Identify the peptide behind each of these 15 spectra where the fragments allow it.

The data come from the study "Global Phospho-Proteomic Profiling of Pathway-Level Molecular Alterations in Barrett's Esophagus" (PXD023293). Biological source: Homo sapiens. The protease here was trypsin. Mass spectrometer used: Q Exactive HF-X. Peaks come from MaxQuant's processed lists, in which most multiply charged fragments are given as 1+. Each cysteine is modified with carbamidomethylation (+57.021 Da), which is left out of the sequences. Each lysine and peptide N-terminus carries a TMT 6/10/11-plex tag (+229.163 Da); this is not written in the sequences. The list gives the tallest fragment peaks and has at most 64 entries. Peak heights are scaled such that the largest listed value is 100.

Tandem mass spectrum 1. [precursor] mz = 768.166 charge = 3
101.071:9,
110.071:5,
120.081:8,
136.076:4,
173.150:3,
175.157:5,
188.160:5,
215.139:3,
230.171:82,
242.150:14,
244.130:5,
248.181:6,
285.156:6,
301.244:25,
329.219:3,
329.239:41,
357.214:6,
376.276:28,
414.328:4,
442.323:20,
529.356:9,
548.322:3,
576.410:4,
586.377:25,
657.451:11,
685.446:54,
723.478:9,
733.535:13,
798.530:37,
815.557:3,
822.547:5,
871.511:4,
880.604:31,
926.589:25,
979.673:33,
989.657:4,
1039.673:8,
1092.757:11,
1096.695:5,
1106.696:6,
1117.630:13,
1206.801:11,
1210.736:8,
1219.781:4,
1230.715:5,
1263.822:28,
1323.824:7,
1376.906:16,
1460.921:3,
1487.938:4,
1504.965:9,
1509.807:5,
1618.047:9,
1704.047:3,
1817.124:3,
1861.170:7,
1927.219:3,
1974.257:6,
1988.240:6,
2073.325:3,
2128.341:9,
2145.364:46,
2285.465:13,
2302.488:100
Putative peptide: VISGVLQLGNIVFKK
Match confidence: confident, 99%
Fragment annotation: 376.276: y(1), 733.535: y(2), 880.604: y(3), 979.673: y(4), 1092.757: y(5), 1206.801: y(6), 1263.822: y(7), 1376.906: y(8), 1504.965: y(9), 1618.047: y(10), 1861.170: y(13), 1974.257: y(14), 329.239: b(1), 442.323: b(2), 529.356: b(3), 586.377: b(4), 685.446: b(5), 798.530: b(6), 926.589: b(7), 1039.673: b(8), 1096.695: b(9), 1210.736: b(10), 1323.824: b(11), 1927.219: b(14), 1487.938: y(9)-NH3, 301.244: a(1), 414.328: a(2), 657.451: a(5), 2302.488: parent, 242.150: LQ internal, 244.130: SGV internal, 285.156: LGN internal, 357.214: ISGV internal, 101.071: imm Q, 120.081: imm F, 230.171: cleaved tag

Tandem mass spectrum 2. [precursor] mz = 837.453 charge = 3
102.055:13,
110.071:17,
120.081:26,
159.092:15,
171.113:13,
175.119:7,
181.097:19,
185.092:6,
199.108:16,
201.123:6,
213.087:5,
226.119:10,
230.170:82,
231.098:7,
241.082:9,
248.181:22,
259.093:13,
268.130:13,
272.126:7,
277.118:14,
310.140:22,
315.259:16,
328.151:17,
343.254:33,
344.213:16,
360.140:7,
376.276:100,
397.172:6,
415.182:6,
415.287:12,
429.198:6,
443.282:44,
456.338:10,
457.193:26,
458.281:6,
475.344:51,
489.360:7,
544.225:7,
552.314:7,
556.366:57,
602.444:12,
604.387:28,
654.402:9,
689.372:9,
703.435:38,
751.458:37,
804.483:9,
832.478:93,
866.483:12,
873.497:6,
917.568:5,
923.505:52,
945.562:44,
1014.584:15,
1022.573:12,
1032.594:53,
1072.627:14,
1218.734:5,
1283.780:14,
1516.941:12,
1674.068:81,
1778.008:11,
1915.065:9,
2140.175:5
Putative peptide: NVIFEISPTEEVGDFEVK
Match confidence: confident, 99%
Fragment annotation: 376.276: y(1), 475.344: y(2), 604.387: y(3), 751.458: y(4), 866.483: y(5), 923.505: y(6), 1022.573: y(7), 344.213: b(1), 443.282: b(2), 556.366: b(3), 703.435: b(4), 832.478: b(5), 945.562: b(6), 1032.594: b(7), 1014.584: b(7)-H2O, 415.287: a(2), 804.483: a(5), 917.568: a(6), 171.113: PT-CO internal, 181.097: PT-H2O internal, 185.092: SP internal, 199.108: PT internal, 201.123: IS internal, 213.087: TE-H2O internal, 231.098: TE internal, 241.082: EE-H2O internal, 259.093: EE internal, 272.126: VGD internal, 277.118: FE internal, 310.140: PTE-H2O internal, 328.151: PTE internal, 360.140: TEE internal, 415.182: SPTE internal, 457.193: PTEE internal, 102.055: imm E, 120.081: imm F, 230.170: cleaved tag

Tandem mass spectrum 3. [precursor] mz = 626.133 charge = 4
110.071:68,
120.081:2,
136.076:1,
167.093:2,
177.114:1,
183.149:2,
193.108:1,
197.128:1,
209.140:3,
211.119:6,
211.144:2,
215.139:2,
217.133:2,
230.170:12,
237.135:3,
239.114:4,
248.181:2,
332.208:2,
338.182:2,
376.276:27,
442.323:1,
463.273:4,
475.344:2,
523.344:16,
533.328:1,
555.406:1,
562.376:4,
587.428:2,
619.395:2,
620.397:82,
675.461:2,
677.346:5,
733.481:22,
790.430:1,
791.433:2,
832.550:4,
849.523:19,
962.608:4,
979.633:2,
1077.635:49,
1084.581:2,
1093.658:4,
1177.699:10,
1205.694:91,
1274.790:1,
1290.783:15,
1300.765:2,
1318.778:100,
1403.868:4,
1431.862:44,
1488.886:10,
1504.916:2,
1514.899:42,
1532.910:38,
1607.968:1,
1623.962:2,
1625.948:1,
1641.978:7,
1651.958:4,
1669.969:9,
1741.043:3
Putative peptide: KFDLDQLITHVLPFK
Match confidence: confident, 99%
Fragment annotation: 376.276: y(1), 523.344: y(2), 620.397: y(3), 733.481: y(4), 832.550: y(5), 587.428: b(1), 849.523: b(3), 962.608: b(4), 1077.635: b(5), 1205.694: b(6), 1318.778: b(7), 1431.862: b(8), 1532.910: b(9), 1669.969: b(10), 1300.765: b(7)-H2O, 1514.899: b(9)-H2O, 1651.958: b(10)-H2O, 1177.699: a(6), 1290.783: a(7), 1403.868: a(8), 1504.916: a(9), 1641.978: a(10), 183.149: LP-CO internal, 197.128: IT-H2O internal, 209.140: HV-CO internal, 211.119: TH-CO internal, 211.144: LP internal, 215.139: IT internal, 237.135: HV internal, 239.114: TH internal, 338.182: THV internal, 110.071: imm H, 120.081: imm F, 230.170: cleaved tag

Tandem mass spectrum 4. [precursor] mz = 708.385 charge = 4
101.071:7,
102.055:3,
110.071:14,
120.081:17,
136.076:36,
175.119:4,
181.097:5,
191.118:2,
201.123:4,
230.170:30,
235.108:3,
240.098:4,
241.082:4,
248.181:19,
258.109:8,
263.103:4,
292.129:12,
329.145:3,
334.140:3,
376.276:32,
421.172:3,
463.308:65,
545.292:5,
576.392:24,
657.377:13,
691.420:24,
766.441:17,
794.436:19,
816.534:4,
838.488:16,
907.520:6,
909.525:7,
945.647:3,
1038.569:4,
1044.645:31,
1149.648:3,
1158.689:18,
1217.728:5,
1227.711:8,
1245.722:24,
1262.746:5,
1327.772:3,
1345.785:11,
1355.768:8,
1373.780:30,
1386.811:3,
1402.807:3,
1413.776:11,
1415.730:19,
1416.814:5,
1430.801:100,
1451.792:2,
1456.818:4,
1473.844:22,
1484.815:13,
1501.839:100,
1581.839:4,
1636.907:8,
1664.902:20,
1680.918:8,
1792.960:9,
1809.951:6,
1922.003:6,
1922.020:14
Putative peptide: KQTIDNSQGAYQEAFDISK
Match confidence: confident, 99%
Fragment annotation: 376.276: y(1), 463.308: y(2), 576.392: y(3), 691.420: y(4), 838.488: y(5), 909.525: y(6), 1038.569: y(7), 816.534: b(3), 1044.645: b(5), 1158.689: b(6), 1245.722: b(7), 1373.780: b(8), 1430.801: b(9), 1501.839: b(10), 1664.902: b(11), 1792.960: b(12), 1922.003: b(13), 1227.711: b(7)-H2O, 1355.768: b(8)-H2O, 1413.776: b(9)-NH3, 1484.815: b(10)-NH3, 1217.728: a(7), 1345.785: a(8), 1402.807: a(9), 1473.844: a(10), 1636.907: a(11), 201.123: IS internal, 235.108: AY internal, 240.098: QE-H2O internal, 258.109: QE internal, 263.103: FD internal, 292.129: YQ internal, 329.145: QEA internal, 334.140: AFD internal, 421.172: YQE internal, 101.071: imm Q, 102.055: imm E, 120.081: imm F, 136.076: imm Y, 230.170: cleaved tag

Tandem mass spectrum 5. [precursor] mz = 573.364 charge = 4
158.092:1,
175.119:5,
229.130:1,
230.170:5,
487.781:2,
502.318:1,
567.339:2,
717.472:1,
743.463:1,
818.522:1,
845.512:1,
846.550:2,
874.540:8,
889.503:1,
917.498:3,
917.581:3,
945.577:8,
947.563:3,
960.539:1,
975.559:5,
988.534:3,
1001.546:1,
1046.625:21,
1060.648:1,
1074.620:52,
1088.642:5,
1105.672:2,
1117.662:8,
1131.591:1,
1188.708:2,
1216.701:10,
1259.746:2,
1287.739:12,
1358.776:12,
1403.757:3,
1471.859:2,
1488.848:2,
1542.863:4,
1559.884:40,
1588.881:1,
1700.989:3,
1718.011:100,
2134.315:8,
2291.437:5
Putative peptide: MIKPQTLASEKK
Match confidence: tentative, 60%
Competing matches: other (tentative, 40%)
Fragment annotation: 502.318: y(5)-NH3++, 230.170: cleaved tag

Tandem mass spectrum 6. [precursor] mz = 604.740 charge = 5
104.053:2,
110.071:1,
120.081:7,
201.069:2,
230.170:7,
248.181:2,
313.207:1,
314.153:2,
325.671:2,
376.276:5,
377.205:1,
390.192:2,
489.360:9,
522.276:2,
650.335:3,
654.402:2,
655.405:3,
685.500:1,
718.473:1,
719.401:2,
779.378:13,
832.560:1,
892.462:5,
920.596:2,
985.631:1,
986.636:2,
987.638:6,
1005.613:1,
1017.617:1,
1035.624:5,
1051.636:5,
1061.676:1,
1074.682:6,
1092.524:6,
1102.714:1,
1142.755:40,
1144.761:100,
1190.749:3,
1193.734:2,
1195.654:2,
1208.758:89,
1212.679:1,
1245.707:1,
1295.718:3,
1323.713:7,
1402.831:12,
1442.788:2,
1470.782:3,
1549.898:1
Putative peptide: LYGKDCQFFPDKVQTEK
Match confidence: fairly confident, 90%
Fragment annotation: 376.276: y(1), 1190.749: y(6), 1402.831: y(8), 1549.898: y(9), 920.596: b(4), 1035.624: b(5), 1195.654: b(6), 1323.713: b(7), 1470.782: b(8), 1017.617: b(5)-H2O, 1295.718: a(7), 1442.788: a(8), 120.081: imm F, 230.170: cleaved tag

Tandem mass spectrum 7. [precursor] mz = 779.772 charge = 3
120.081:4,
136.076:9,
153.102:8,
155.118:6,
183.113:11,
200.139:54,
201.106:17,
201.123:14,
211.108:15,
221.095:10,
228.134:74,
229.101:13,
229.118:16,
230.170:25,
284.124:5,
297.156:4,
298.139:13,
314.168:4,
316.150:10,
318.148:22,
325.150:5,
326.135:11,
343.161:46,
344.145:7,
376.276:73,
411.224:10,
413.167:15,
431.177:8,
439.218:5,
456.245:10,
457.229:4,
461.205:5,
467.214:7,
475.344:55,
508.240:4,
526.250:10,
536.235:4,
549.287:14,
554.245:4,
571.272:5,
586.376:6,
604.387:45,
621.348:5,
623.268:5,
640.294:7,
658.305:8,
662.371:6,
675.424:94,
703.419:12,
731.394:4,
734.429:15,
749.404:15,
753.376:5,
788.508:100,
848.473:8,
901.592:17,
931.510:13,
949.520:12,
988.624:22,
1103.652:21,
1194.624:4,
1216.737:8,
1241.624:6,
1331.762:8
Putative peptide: EYVLPSFEVIVEPTEK
Match confidence: fairly confident, 90%
Fragment annotation: 376.276: y(1), 703.419: y(4), 621.348: b(3), 734.429: b(4), 1194.624: b(8), 120.081: imm F, 136.076: imm Y, 230.170: cleaved tag

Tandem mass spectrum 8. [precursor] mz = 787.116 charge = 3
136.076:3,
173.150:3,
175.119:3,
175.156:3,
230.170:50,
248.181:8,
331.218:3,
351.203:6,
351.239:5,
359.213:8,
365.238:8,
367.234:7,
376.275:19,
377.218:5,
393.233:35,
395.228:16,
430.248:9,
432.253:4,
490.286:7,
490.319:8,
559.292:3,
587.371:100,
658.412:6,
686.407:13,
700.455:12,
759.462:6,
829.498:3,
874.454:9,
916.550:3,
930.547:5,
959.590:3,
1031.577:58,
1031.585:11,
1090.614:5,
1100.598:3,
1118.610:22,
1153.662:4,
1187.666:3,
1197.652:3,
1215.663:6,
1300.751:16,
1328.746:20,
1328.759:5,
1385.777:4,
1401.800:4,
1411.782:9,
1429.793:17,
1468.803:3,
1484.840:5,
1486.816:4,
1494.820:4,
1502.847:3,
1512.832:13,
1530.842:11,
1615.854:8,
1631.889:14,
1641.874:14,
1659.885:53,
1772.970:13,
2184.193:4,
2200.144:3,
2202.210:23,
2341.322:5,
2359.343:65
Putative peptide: EAEKDSPLTTEIPNK
Match confidence: confident, 99%
Fragment annotation: 376.275: y(1), 490.319: y(2), 587.371: y(3), 700.455: y(4), 829.498: y(5), 930.547: y(6), 1031.585: y(7), 1328.759: y(10), 359.213: b(1), 430.248: b(2), 559.292: b(3), 916.550: b(4), 1031.577: b(5), 1118.610: b(6), 1215.663: b(7), 1328.746: b(8), 1429.793: b(9), 1530.842: b(10), 1659.885: b(11), 1772.970: b(12), 1100.598: b(6)-H2O, 1197.652: b(7)-H2O, 1411.782: b(9)-H2O, 1512.832: b(10)-H2O, 1641.874: b(11)-H2O, 331.218: a(1), 1090.614: a(6), 1187.666: a(7), 1300.751: a(8), 1401.800: a(9), 1502.847: a(10), 1631.889: a(11), 2359.343: parent, 230.170: cleaved tag

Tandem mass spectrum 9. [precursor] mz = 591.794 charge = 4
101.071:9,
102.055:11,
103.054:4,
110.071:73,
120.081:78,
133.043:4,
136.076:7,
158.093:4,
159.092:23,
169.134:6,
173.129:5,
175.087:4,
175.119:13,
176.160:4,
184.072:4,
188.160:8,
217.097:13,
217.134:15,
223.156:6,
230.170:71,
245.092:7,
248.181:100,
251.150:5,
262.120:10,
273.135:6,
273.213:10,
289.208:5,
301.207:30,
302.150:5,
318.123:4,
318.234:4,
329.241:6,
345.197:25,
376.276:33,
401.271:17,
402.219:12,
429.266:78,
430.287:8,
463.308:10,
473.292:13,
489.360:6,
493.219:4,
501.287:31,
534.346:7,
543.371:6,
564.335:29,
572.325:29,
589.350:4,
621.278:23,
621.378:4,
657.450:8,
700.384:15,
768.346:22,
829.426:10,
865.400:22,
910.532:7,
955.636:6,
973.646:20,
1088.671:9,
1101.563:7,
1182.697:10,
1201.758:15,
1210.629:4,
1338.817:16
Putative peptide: FNNWGGSLSLGHPFGATGCR
Match confidence: fairly confident, 90%
Fragment annotation: 175.119: y(1), 493.219: y(4), 621.278: y(6), 768.346: y(7), 865.400: y(8), 158.093: y(1)-NH3, 318.123: y(2)-NH3, 302.150: PFG internal, 110.071: imm H, 120.081: imm F, 133.043: imm C(cam), 159.092: imm W, 230.170: cleaved tag

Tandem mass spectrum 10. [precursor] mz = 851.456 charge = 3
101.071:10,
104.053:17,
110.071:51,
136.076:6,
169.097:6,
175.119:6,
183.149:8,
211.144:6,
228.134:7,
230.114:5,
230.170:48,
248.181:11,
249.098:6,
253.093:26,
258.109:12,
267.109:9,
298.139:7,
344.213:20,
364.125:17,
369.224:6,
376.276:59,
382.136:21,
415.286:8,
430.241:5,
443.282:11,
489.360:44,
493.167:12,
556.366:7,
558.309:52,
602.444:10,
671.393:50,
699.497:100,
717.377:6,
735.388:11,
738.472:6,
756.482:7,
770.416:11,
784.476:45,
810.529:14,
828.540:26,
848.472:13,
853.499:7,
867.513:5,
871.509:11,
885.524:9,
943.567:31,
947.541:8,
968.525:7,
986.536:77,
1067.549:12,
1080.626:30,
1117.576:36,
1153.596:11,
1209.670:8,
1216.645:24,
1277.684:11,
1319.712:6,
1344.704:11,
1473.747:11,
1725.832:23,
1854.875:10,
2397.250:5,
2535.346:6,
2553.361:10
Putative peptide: GFEATLVQEAPIPAEPGALQER
Match confidence: fairly confident, 90%
Fragment annotation: 175.119: y(1), 770.416: y(7), 1067.549: y(10), 1277.684: y(12), 735.388: b(5), 848.472: b(6), 947.541: b(7), 986.536: y(19)-H2O++, 717.377: b(5)-H2O, 101.071: imm Q, 230.170: cleaved tag

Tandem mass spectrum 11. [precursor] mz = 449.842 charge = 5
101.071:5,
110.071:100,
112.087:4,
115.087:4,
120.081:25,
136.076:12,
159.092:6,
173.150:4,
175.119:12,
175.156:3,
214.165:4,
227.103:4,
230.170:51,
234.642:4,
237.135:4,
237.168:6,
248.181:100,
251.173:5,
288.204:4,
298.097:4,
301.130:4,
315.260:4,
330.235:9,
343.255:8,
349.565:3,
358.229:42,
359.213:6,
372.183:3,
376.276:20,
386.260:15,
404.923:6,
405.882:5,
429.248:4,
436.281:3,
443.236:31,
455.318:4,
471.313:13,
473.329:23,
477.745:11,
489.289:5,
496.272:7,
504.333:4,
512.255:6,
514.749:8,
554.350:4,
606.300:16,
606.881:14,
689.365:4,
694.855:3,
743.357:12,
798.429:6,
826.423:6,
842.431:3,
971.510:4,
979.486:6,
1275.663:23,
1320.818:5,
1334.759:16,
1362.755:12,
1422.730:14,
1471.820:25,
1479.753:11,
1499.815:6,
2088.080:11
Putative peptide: QLTANTGHTIHVHYPGNR
Match confidence: fairly confident, 90%
Fragment annotation: 175.119: y(1), 443.236: y(4), 606.300: y(5), 743.357: y(6), 372.183: y(6)++, 842.431: y(7), 979.486: y(8), 358.229: b(1), 471.313: b(2), 554.350: b(3)-H2O, 330.235: a(1), 101.071: imm Q, 110.071: imm H, 112.087: imm R-NH3, 136.076: imm Y, 230.170: cleaved tag

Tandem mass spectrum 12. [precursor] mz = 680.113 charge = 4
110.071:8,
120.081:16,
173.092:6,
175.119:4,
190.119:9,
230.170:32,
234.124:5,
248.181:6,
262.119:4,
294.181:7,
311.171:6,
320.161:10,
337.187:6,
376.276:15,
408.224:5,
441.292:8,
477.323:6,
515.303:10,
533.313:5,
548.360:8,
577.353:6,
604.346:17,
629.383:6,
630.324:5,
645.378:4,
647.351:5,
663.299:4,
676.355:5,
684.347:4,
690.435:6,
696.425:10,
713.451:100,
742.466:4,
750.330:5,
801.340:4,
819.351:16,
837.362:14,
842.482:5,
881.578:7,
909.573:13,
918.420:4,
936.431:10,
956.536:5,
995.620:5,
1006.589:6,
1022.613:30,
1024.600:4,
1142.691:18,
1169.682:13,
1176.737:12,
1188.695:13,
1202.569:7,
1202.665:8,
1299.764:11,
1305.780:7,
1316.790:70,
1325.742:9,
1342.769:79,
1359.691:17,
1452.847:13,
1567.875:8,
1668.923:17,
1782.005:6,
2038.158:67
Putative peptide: ESCGSSVLTDFEGKDVATK
Match confidence: confident, 99%
Fragment annotation: 376.276: y(1), 477.323: y(2), 548.360: y(3), 1176.737: y(7), 1305.780: y(8), 1452.847: y(9), 1567.875: y(10), 1668.923: y(11), 1782.005: y(12), 663.299: b(4), 750.330: b(5), 837.362: b(6), 936.431: b(7), 819.351: b(6)-H2O, 918.420: b(7)-H2O, 120.081: imm F, 230.170: cleaved tag

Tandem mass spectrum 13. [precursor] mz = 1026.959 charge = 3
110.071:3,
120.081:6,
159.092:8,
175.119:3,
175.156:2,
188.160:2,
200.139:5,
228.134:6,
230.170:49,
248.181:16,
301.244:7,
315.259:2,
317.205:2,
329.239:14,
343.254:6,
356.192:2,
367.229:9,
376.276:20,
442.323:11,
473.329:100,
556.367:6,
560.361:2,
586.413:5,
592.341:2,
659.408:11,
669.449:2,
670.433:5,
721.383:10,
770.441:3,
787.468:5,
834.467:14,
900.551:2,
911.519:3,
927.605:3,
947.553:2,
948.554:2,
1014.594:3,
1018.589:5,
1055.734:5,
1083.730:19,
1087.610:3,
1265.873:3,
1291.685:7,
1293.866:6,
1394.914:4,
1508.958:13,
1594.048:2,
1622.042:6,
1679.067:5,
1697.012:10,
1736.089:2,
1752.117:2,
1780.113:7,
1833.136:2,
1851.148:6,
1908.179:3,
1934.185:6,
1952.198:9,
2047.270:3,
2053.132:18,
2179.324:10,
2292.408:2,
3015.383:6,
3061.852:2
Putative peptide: VINLGKPLTNLGTATLNIQWPK
Match confidence: confident, 99%
Fragment annotation: 376.276: y(1), 473.329: y(2), 659.408: y(3), 787.468: y(4), 900.551: y(5), 1014.594: y(6), 329.239: b(1), 442.323: b(2), 556.367: b(3), 669.449: b(4), 1083.730: b(6), 1293.866: b(8), 1394.914: b(9), 1508.958: b(10), 1622.042: b(11), 1679.067: b(12), 1780.113: b(13), 1851.148: b(14), 1952.198: b(15), 2179.324: b(17), 2292.408: b(18), 770.441: y(4)-NH3, 834.467: y(13)-NH3++, 1833.136: b(14)-H2O, 1934.185: b(15)-H2O, 2047.270: b(16)-H2O, 301.244: a(1), 1055.734: a(6), 1265.873: a(8), 1594.048: a(11), 1752.117: a(13), 200.139: IN-CO internal, 228.134: IN internal, 356.192: NIQ internal, 159.092: imm W, 230.170: cleaved tag

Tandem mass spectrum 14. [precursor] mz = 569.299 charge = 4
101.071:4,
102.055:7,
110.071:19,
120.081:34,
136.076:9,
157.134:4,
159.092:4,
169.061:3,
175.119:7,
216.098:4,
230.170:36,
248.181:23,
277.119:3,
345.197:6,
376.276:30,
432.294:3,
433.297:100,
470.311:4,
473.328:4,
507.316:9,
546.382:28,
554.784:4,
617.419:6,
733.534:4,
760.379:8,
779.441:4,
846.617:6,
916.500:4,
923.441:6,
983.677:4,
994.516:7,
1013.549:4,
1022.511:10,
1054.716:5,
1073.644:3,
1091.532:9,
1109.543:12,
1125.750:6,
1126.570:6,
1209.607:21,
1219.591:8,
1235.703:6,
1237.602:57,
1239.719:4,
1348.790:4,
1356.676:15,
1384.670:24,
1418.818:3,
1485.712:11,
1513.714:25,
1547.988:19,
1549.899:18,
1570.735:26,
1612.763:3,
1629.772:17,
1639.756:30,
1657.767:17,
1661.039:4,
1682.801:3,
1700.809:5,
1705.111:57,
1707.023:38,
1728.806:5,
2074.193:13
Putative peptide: DSGRDYVSQFEGSALGK
Match confidence: confident, 99%
Fragment annotation: 376.276: y(1), 433.297: y(2), 546.382: y(3), 617.419: y(4), 345.197: b(1), 760.379: b(5), 923.441: b(6), 1022.511: b(7), 1109.543: b(8), 1237.602: b(9), 1384.670: b(10), 1513.714: b(11), 1570.735: b(12), 1657.767: b(13), 1728.806: b(14), 1091.532: b(8)-H2O, 1219.591: b(9)-H2O, 1639.756: b(13)-H2O, 994.516: a(7), 1209.607: a(9), 1356.676: a(10), 1485.712: a(11), 1629.772: a(13), 1700.809: a(14), 216.098: SQ internal, 277.119: FE internal, 101.071: imm Q, 102.055: imm E, 120.081: imm F, 136.076: imm Y, 230.170: cleaved tag

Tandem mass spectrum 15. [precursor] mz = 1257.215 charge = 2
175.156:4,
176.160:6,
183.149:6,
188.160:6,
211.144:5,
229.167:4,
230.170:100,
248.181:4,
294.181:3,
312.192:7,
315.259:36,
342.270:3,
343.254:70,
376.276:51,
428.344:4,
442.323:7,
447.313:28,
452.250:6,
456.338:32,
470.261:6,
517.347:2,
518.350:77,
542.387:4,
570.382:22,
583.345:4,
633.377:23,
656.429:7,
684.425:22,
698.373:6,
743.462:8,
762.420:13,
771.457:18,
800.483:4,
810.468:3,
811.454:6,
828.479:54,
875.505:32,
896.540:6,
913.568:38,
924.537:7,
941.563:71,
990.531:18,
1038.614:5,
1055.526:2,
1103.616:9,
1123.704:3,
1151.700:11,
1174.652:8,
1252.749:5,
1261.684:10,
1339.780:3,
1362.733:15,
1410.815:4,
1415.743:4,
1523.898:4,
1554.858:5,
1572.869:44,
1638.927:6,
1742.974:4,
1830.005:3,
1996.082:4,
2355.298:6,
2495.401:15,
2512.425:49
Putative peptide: ILNNSGLPITSAIDLEDAAK
Match confidence: confident, 99%
Fragment annotation: 376.276: y(1), 447.313: y(2), 518.350: y(3), 633.377: y(4), 762.420: y(5), 875.505: y(6), 990.531: y(7), 1103.616: y(8), 1174.652: y(9), 1261.684: y(10), 1362.733: y(11), 1572.869: y(13), 1742.974: y(15), 1830.005: y(16), 343.254: b(1), 456.338: b(2), 570.382: b(3), 684.425: b(4), 771.457: b(5), 828.479: b(6), 941.563: b(7), 1038.614: b(8), 1151.700: b(9), 1252.749: b(10), 1339.780: b(11), 1410.815: b(12), 1523.898: b(13), 1638.927: b(14), 1996.082: b(17), 1554.858: y(13)-H2O, 810.468: b(6)-H2O, 811.454: b(6)-NH3, 924.537: b(7)-NH3, 315.259: a(1), 428.344: a(2), 542.387: a(3), 656.429: a(4), 743.462: a(5), 800.483: a(6), 913.568: a(7), 1123.704: a(9), 183.149: LP-CO internal, 211.144: LP internal, 294.181: PIT-H2O internal, 312.192: PIT internal, 470.261: PITSA internal, 583.345: PITSAI internal, 230.170: cleaved tag